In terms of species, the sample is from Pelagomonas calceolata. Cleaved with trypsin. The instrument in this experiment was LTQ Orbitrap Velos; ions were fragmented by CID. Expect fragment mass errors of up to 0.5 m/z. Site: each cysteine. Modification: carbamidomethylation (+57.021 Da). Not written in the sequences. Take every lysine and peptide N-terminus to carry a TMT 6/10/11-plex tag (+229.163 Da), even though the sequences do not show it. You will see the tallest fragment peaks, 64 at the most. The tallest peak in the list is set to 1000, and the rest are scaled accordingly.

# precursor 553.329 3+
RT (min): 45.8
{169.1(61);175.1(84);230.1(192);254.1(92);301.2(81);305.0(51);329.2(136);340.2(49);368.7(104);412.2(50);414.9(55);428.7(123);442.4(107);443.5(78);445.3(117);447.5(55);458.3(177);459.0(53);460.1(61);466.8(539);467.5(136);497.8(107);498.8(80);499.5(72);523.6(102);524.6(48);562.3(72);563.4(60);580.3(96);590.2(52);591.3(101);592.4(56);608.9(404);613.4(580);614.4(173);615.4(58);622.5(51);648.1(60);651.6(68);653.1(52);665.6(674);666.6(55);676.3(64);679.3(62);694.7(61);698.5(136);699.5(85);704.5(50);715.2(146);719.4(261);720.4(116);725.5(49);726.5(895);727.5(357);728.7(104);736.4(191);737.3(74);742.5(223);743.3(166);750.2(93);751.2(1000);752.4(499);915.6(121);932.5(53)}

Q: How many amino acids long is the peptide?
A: Peptide length = 15 residues.

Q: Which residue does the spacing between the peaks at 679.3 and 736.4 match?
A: Measured gap 57.1 versus residue mass 57.0: a match to glycine (G).

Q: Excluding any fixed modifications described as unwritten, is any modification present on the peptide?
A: No, nothing to report.

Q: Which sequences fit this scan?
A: VIGGGLPVGAYGGRR
Confidence: confident
Other possibilities: n/a

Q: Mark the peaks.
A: b6 at 726.5; y14++ at 665.6; b5 at 613.4; y9++ at 466.8; y13++ at 608.9; b6 iso1 at 727.5; y7-NH3 at 719.4; b14++ at 742.5; y7 at 736.4; b5 iso1 at 614.4; b1 at 329.2; a6 at 698.5; y4 at 445.3; y7-NH3 iso1 at 720.4; b2 at 442.4; y7++ or y11+++ at 368.7; y10++ at 523.6; y5-NH3 at 591.3; y12++ at 580.3; y1 at 175.1; a1 at 301.2; y7 iso1 at 737.3; b3 at 499.5; y6 at 679.3; y9 at 932.5; b7++ at 412.2; y6++ at 340.2

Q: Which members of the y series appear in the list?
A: y1, y4, y6, y7, y9, y10, y12, y13 and y14.

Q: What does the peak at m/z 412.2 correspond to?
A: Ion: b7++. m/z: 412.2. Corresponds to the first 7 residues (VIGGGLP), charge 2+.